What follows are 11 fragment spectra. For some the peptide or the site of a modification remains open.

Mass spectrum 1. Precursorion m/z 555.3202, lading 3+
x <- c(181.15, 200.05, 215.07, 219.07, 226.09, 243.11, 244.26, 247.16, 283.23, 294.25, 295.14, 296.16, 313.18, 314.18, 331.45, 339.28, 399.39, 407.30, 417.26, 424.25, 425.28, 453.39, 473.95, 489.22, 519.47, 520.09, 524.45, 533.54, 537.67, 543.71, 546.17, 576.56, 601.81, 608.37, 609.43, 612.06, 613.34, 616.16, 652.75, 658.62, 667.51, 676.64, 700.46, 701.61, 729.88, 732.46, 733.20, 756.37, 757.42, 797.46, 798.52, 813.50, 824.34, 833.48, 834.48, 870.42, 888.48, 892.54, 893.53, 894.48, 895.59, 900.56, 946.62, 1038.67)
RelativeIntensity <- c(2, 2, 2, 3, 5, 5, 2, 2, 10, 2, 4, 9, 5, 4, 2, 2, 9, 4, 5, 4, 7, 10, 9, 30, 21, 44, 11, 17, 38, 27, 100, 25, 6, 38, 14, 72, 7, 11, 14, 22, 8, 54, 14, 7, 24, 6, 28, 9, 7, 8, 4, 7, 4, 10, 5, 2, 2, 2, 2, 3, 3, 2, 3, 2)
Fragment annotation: y(2) at 283.23 | y(6) at 613.34 | y(7) at 700.46 | y(8) at 813.50 | y(8)++ at 407.30 | y(10) at 1038.67 | y(10)++ at 520.09 | y(11)++ at 576.56 | y(12)++ at 612.06 | y(13)++ at 676.64 | y(14)++ at 733.20 | y(14)+++ at 489.22 | b(3) at 313.18 | b(3)-H2O at 295.14 | b(3)-NH3 at 296.16 | b(4)-H2O at 424.25 | b(4)-NH3 at 425.28 | b(6)-H2O at 608.37 | b(8)-H2O at 833.48 | b(8)-H2O++ at 417.26 | b(9)-H2O at 946.62 | b(9)-H2O++ at 473.95 | b(6)-H2O M+1 at 609.43 | y(7) M+1 at 701.61
ID: QALEALPQLSSGADK[Label:2H(4)]K[Label:2H(4)] [firm, 99%]

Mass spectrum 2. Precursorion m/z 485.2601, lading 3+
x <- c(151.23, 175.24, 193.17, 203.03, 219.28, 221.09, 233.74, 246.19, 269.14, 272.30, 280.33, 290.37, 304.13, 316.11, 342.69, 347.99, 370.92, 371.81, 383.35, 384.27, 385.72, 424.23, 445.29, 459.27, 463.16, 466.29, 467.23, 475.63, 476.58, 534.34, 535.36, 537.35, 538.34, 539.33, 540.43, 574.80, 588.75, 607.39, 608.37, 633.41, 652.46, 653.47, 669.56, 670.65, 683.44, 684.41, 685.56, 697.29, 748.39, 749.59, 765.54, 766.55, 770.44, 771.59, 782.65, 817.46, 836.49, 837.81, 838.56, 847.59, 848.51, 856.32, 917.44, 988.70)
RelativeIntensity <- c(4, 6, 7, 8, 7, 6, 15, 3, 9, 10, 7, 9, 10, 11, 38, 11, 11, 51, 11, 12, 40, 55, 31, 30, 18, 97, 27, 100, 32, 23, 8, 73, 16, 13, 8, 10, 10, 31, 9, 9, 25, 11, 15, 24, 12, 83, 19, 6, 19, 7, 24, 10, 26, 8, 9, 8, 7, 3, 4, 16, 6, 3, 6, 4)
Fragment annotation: y(1) at 151.23 | y(4) at 466.29 | y(4)++ at 233.74 | y(5) at 537.35 | y(6) at 684.41 | y(6)++ at 342.69 | y(7) at 847.59 | y(7)++ at 424.23 | b(2) at 246.19 | b(5) at 607.39 | b(5)++ at 304.13 | b(6) at 770.44 | b(6)++ at 385.72 | b(7) at 917.44 | b(7)++ at 459.27 | b(8) at 988.70 | b(11)++ at 652.46 | b(9)-H2O++ at 534.34 | y(4) M+1 at 467.23 | y(5) M+1 at 538.34 | b(5) M+1 at 608.37 | y(6) M+1 at 685.56 | b(6) M+1 at 771.59 | y(7) M+1 at 848.51
ID: IK[Label:2H(4)]ETMYFAPSMK[Label:2H(4)] [firm, 99%]

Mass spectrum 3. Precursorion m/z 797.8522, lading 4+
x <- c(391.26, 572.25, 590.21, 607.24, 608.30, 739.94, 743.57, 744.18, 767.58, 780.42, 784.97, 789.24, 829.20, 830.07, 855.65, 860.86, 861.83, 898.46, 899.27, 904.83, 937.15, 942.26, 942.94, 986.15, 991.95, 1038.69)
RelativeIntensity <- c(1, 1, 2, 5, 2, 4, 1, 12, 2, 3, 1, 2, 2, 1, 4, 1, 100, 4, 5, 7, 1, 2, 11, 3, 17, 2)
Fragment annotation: y(23)+++ at 861.83 | b(5) at 607.24 | b(7)-NH3 at 744.18 | b(5) M+1 at 608.30
ID: SEFNEPGEDFTEVHQNWNAHSSASEHAK[Label:2H(4)] [tentative, 60%]

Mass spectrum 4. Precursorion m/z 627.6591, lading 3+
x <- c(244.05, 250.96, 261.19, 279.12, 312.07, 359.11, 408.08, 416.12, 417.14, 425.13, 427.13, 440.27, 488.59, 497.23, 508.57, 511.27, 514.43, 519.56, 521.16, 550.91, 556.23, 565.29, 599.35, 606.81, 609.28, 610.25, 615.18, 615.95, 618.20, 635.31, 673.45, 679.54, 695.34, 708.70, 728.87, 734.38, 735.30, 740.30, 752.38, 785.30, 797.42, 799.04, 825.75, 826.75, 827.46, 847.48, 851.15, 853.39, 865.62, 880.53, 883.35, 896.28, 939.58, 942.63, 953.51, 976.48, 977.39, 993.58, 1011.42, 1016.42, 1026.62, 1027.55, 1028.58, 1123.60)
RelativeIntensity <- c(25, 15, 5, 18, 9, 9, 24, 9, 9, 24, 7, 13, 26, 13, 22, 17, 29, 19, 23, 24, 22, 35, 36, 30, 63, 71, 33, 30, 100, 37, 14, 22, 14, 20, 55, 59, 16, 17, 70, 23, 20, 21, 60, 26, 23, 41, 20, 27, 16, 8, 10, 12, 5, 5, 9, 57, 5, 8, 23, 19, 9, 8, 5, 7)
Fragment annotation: y(2) at 312.07 | y(6) at 752.38 | y(7) at 865.62 | y(15)++ at 883.35 | b(7) at 740.30 | b(8) at 853.39 | b(8)++ at 427.13 | b(9) at 1016.42 | b(9)++ at 508.57 | b(10)++ at 565.29 | b(12)++ at 679.54 | b(14)++ at 785.30 | b(15)++ at 851.15 | y(6)-H2O at 734.38 | y(7)-H2O at 847.48 | b(10)-H2O++ at 556.23 | b(4) or y(3) at 425.13 | y(12)++ or b(13)++ at 728.87 | y(6)-H2O M+1 at 735.30
ID: DHATLSDIYLNNVIMR[Label:13C(6)] [firm, 99%]

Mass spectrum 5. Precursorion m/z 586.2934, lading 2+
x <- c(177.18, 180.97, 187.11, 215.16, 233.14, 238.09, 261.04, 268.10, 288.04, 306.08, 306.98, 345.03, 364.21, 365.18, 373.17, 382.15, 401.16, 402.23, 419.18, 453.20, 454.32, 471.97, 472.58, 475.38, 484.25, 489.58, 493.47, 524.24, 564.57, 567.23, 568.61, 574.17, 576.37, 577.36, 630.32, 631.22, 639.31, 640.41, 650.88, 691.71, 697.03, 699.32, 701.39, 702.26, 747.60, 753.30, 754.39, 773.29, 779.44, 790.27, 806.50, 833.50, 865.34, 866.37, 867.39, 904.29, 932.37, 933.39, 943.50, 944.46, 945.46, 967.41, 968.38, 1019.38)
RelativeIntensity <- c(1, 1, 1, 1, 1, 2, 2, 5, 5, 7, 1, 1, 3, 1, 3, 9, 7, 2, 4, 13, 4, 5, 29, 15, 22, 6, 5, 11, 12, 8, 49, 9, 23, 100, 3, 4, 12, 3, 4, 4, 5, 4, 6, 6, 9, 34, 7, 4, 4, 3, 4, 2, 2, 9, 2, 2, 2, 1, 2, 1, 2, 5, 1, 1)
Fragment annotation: y(2) at 268.10 | y(3) at 382.15 | y(4) at 453.20 | y(5) at 524.24 | y(6) at 639.31 | y(7) at 753.30 | y(8) at 866.37 | y(9) at 967.41 | y(9)++ at 484.25 | b(3) at 306.08 | b(4) at 419.18 | b(8) at 790.27 | b(9) at 904.29 | y(3)-H2O at 364.21 | y(9)-H2O++ at 475.38 | b(3)-H2O at 288.04 | b(4)-H2O at 401.16 | b(6)-H2O at 630.32 | b(6)-NH3 at 631.22 | b(7)-H2O at 701.39 | b(8)-NH3 at 773.29 | parent-H2O++ at 577.36 | b(4)-H2O M+1 at 402.23 | y(4) M+1 at 454.32 | y(6) M+1 at 640.41 | y(7) M+1 at 754.39 | y(8) M+1 at 867.39 | y(9) M+1 at 968.38
ID: GFTLNDAANSR[Label:13C(6)] [firm, 99%]

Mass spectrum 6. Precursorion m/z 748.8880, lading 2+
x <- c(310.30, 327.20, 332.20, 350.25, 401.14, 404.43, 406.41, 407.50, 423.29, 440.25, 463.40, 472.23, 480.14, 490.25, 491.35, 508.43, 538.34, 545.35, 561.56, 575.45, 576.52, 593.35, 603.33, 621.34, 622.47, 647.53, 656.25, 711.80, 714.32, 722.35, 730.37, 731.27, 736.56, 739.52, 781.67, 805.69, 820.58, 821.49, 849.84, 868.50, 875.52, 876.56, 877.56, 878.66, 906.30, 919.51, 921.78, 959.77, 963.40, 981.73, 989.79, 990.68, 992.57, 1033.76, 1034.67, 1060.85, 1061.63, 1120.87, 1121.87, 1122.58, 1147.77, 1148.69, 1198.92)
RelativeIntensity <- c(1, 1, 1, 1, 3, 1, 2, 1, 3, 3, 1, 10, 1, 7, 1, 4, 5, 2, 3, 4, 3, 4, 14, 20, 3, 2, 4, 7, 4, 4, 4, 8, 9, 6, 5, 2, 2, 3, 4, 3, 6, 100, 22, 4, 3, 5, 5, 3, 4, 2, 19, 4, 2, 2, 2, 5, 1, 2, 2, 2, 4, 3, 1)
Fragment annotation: y(2) at 310.30 | y(3) at 423.29 | y(4) at 538.34 | y(7) at 876.56 | y(8) at 989.79 | y(9) at 1060.85 | y(10) at 1147.77 | b(5) at 508.43 | b(6) at 621.34 | b(9) at 959.77 | y(3)-NH3 at 406.41 | b(5)-H2O at 490.25 | b(6)-H2O at 603.33 | b(5)-H2O M+1 at 491.35 | b(6) M+1 at 622.47 | y(7) M+1 at 877.56 | y(8) M+1 at 990.68 | y(10) M+1 at 1148.69
ID: EGYSALPQLDIER[Label:13C(6)] [firm, 99%]

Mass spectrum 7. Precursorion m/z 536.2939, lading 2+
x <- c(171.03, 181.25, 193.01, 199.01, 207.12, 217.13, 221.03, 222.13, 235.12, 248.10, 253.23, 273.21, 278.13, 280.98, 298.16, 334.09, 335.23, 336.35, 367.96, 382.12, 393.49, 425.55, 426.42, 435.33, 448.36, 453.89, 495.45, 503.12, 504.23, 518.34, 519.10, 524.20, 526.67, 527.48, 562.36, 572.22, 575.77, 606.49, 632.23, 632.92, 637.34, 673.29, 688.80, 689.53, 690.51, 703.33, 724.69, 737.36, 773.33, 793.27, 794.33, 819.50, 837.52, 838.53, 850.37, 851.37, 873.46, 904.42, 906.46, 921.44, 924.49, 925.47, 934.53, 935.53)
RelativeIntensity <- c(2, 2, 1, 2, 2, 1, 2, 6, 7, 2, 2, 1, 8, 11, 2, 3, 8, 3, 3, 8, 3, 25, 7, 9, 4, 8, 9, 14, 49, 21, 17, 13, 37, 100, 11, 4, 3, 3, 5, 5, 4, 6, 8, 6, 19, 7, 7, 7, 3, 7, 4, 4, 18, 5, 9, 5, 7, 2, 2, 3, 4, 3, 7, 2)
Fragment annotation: y(2) at 222.13 | y(3) at 335.23 | y(4) at 448.36 | y(5) at 562.36 | y(6) at 690.51 | y(7) at 837.52 | y(8) at 924.49 | b(2) at 235.12 | b(3) at 382.12 | b(6) at 737.36 | b(7) at 850.37 | b(8) at 921.44 | y(7)-H2O at 819.50 | y(8)-H2O at 906.46 | y(8)-H2O++ at 453.89 | b(8)-NH3 at 904.42 | parent-H2O++ at 527.48 | y(7) M+1 at 838.53 | b(7) M+1 at 851.37 | y(8) M+1 at 925.47
ID: M[Oxidation]SFQNLLAK[Label:2H(4)] [firm, 99%]

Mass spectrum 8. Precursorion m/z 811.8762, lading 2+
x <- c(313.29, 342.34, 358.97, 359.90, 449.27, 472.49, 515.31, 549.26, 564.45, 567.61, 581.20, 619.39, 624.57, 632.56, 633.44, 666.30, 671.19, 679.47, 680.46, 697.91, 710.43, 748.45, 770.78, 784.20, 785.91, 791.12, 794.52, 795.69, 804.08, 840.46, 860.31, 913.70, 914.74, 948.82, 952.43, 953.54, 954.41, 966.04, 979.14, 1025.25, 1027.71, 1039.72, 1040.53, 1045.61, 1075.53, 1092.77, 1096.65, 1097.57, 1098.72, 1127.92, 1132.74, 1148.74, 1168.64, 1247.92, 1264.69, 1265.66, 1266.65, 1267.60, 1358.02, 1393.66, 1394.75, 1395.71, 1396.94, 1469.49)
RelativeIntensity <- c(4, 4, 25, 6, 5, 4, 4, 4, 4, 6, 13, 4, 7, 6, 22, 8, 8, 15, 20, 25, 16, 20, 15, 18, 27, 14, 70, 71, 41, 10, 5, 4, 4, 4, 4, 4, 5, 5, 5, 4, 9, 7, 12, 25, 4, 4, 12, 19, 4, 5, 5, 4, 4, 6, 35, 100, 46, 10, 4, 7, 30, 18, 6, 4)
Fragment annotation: y(5) at 581.20 | y(6) at 710.43 | y(8) at 952.43 | y(10) at 1096.65 | y(12) at 1264.69 | y(13) at 1393.66 | b(3) at 358.97 | b(7) at 671.19 | b(8) at 784.20 | y(4)-H2O at 449.27 | b(3) M+1 at 359.90
ID: TQEPAGSLEENNSDK[Label:2H(4)] [firm, 99%]

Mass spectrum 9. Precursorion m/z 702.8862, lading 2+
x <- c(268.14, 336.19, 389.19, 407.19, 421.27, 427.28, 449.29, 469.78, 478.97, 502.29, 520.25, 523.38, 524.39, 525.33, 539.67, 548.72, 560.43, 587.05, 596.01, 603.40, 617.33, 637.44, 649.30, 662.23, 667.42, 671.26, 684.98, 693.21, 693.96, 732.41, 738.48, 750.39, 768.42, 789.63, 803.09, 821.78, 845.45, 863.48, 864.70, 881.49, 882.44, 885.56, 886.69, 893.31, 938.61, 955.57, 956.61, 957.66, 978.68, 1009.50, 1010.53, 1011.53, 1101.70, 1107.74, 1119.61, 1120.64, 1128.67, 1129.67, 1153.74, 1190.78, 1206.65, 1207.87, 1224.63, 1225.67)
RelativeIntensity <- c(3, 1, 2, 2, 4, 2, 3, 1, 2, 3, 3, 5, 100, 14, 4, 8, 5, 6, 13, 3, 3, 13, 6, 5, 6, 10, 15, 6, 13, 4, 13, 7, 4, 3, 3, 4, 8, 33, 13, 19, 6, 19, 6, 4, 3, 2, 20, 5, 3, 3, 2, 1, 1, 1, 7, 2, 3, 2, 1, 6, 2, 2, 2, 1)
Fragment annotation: y(3) at 427.28 | y(4) at 524.39 | y(5) at 637.44 | y(6) at 738.48 | y(7) at 885.56 | y(8) at 956.61 | y(8)++ at 478.97 | y(9) at 1119.61 | y(9)++ at 560.43 | y(10) at 1190.78 | y(10)++ at 596.01 | b(4) at 449.29 | b(5) at 520.25 | b(6) at 667.42 | b(7) at 768.42 | b(8) at 881.49 | b(9) at 978.68 | y(8)-H2O at 938.61 | b(3)-H2O at 268.14 | b(5)-H2O at 502.29 | b(6)-H2O at 649.30 | b(7)-H2O at 750.39 | b(8)-H2O at 863.48 | b(11)-H2O at 1206.65 | a(4) at 421.27 | parent-H2O++ at 693.96 | y(4) M+1 at 525.33 | b(8) M+1 at 882.44 | y(7) M+1 at 886.69 | y(8) M+1 at 957.66 | y(9) M+1 at 1120.64
ID: LTAYAM[Oxidation]TIPFVR[Label:13C(6)] [firm, 99%]

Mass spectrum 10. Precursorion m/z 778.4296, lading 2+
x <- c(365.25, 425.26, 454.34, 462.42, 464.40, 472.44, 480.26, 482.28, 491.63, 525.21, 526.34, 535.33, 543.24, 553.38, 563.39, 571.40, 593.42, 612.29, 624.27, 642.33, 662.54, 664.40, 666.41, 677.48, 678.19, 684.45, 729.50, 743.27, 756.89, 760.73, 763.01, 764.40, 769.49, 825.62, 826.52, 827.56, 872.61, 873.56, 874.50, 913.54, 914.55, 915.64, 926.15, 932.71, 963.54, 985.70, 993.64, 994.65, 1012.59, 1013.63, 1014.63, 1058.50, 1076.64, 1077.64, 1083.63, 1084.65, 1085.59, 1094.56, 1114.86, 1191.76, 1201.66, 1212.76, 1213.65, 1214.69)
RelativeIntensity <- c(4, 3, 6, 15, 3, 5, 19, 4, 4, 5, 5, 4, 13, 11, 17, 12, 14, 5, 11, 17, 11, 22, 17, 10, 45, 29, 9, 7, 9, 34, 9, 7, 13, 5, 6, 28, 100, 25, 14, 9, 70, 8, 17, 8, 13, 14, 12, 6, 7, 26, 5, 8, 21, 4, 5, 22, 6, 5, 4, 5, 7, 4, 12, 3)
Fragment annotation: y(3) at 365.25 | y(4) at 480.26 | y(5) at 593.42 | y(6) at 664.40 | y(7) at 827.56 | y(8) at 914.55 | y(9) at 1013.63 | y(10) at 1084.65 | y(11) at 1213.65 | b(6) at 543.24 | b(7) at 642.33 | b(8) at 729.50 | b(10) at 963.54 | b(11) at 1076.64 | b(12) at 1191.76 | y(4)-H2O at 462.42 | b(5)-H2O at 454.34 | b(6)-H2O at 525.21 | b(7)-H2O at 624.27 | b(11)-H2O at 1058.50 | parent-H2O++ at 769.49 | y(8) M+1 at 915.64 | y(9) M+1 at 1014.63 | b(11) M+1 at 1077.64 | y(10) M+1 at 1085.59 | y(11) M+1 at 1214.69
ID: AASLEAVSYAIDTLK[Label:2H(4)] [firm, 99%]

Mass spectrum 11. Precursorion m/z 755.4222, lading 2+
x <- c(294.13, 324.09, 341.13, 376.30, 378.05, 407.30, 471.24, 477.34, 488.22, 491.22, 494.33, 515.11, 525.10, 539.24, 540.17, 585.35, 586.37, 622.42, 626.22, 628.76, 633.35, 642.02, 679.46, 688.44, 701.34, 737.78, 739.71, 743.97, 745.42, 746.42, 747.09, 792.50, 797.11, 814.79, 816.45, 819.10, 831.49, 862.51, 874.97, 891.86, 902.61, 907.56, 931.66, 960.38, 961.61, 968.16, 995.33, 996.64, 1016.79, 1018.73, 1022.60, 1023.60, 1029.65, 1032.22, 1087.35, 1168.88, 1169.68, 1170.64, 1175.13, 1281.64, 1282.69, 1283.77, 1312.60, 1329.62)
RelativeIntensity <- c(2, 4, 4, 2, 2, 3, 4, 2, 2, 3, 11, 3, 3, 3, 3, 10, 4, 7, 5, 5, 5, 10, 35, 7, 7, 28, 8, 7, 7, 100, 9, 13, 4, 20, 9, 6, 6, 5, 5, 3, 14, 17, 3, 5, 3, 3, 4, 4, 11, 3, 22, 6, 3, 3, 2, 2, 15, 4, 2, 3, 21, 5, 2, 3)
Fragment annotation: y(2) at 294.13 | y(3) at 407.30 | y(4) at 494.33 | y(5) at 622.42 | y(6) at 679.46 | y(7) at 792.50 | y(8) at 907.56 | y(9) at 1022.60 | y(10) at 1169.68 | y(11) at 1282.69 | y(11)++ at 642.02 | b(3) at 341.13 | b(4) at 488.22 | b(7) at 831.49 | b(12) at 1329.62 | y(4)-NH3 at 477.34 | b(4)-NH3 at 471.24 | b(5)-H2O at 585.35 | b(6)-NH3 at 701.34 | parent-H2O++ at 746.42 | y(9) M+1 at 1023.60 | y(10) M+1 at 1170.64 | y(11) M+1 at 1283.77
ID: QVLFDDIGQSLIR[Label:13C(6)] [firm, 99%]

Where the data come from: The origin of the sample is Homo sapiens. Protease: trypsin. The peptides were measured on LTQ Orbitrap Elite. Fragment masses are of low resolution, good to about 0.5 m/z.